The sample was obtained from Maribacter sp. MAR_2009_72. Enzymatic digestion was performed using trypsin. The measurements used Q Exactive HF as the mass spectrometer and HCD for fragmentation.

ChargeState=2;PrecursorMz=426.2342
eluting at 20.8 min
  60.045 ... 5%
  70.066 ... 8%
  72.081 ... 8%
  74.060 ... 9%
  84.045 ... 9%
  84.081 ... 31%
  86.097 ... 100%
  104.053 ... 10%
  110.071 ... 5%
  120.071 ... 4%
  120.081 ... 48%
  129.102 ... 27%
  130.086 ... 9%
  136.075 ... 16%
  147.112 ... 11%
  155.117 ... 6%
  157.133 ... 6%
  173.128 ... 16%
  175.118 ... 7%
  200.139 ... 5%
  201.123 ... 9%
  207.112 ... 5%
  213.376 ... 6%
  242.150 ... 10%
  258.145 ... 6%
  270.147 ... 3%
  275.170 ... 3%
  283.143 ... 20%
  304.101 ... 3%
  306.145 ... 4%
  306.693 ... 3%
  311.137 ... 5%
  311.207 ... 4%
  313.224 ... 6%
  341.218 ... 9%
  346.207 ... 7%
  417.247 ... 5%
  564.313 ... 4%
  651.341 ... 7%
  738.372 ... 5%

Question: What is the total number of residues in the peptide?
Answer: The peptide has 8 residues.

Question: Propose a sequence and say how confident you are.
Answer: LSSFAAQK
Match confidence: confident, 99%

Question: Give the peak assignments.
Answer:
m/z 60.045: imm. S
m/z 84.045: imm. Q-NH3
m/z 84.081: imm. K-NH3
m/z 86.097: imm. L/I
m/z 120.081: imm. F
m/z 129.102: y1-H2O
m/z 130.086: y1-NH3
m/z 147.112: y1
m/z 173.128: a2
m/z 201.123: b2
m/z 258.145: y2-NH3
m/z 270.147: b3-H2O
m/z 275.170: y2
m/z 306.145: internal SFA
m/z 346.207: y3
m/z 417.247: y4
m/z 564.313: y5
m/z 651.341: y6
m/z 738.372: y7